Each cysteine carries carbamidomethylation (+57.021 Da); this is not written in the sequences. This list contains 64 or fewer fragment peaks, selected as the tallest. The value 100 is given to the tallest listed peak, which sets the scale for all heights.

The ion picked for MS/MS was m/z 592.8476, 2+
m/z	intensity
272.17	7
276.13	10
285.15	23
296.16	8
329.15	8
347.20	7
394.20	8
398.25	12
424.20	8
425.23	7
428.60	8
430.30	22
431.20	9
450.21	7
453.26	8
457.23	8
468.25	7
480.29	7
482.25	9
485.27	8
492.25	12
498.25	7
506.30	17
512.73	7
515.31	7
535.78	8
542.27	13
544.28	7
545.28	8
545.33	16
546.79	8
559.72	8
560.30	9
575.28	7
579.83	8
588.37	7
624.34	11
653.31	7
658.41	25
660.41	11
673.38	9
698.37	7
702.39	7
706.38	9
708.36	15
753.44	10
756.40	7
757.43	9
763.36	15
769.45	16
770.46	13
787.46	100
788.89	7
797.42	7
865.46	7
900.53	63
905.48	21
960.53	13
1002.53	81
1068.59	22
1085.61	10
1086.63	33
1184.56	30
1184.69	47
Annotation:
- y7, 787.46
- y8, 900.53
- parent, 1184.69
- y6, 658.41
- b3, 285.15
- y4, 430.30
- y10-17, 1068.59
- y7-18, 769.45
- y5, 545.33
- y10, 1085.61
Sequence: VGQLELDALVK
Confidence in the match: confident, 99%
Could also be: none
Chemical formula: C53H93N13O17
Error: -0.5 ppm
Backbone bonds with an ion: 6 of 10
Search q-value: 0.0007
From protein: Conserved hypothetical cytosolic protein (CCNA_03401, A0A0H3CET9)
Position in protein: 159-169
Species: Caulobacter vibrioides
Measured neutral mass: 1183.681 Da
Order not fixed by the main ion series: G2-Q3, A8-K11

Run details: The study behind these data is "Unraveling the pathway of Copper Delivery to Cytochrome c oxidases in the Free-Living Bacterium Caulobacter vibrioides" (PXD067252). The sample derives from Caulobacter vibrioides NA1000. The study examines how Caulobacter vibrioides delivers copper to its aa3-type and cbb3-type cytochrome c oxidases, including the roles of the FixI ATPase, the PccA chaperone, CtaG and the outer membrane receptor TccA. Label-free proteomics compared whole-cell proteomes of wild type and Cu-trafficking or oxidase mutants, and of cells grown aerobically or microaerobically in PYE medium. Conditions of this sample: strain: NA1000; material: whole cells. Protein digestion was performed with trypsin. Recorded on timsTOF Pro.